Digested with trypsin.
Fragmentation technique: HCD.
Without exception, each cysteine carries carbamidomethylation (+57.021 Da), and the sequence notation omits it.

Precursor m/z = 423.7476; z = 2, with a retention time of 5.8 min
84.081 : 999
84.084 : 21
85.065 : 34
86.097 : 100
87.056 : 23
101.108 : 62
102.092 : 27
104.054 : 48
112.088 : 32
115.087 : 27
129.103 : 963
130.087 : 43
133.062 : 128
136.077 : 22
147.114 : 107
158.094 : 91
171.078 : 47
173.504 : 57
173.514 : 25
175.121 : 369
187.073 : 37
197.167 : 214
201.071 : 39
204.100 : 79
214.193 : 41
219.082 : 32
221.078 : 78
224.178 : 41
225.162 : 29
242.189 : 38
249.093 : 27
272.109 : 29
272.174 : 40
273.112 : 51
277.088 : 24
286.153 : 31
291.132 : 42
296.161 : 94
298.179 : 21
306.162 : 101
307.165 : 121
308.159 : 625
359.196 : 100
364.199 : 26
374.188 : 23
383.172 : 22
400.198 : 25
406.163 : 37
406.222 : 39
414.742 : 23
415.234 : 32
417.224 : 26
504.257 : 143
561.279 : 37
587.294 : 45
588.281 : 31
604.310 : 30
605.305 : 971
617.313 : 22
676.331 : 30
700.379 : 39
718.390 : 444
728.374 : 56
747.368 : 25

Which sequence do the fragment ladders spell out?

The precursor appears at m/z 423.7476 with charge 2+; its neutral mass is 845.481 Da.

The y series is read from the C-terminus and starts from water plus a proton (19.018):
y1 175.121: +156.103 = R
y3 417.224: +242.103 = possibly N + Q
y4 504.257: +87.033 = S
y5 605.305: +101.048 = T
y6 718.390: +113.085 = L/I
From: last y ion; to: whole peptide (MH+); difference: 128.10 = K

Putting the steps together: KLTS[242.103 Da]R. This is not a full sequence. L = Leu or Ile.

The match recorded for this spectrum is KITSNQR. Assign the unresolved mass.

- NQ: calculated 242.102, observed 242.103
The peptide's calculated mass is 845.472 Da.

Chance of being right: 99%
Peak annotations:
175.12 → y1
417.22 → y3
504.26 → y4
605.31 → y5
718.39 → y6
242.19 → b2
158.09 → y1-NH3
286.15 → y2-NH3
400.20 → y3-NH3
587.29 → y5-H2O
588.28 → y5-NH3
700.38 → y6-H2O
224.18 → b2-H2O
225.16 → b2-NH3
101.11 → a1
214.19 → a2
414.74 → parent-H2O++
415.23 → parent-NH3++
84.08 → imm(K-NH3)
86.10 → imm(L/I)
87.06 → imm(N)
112.09 → imm(R-NH3)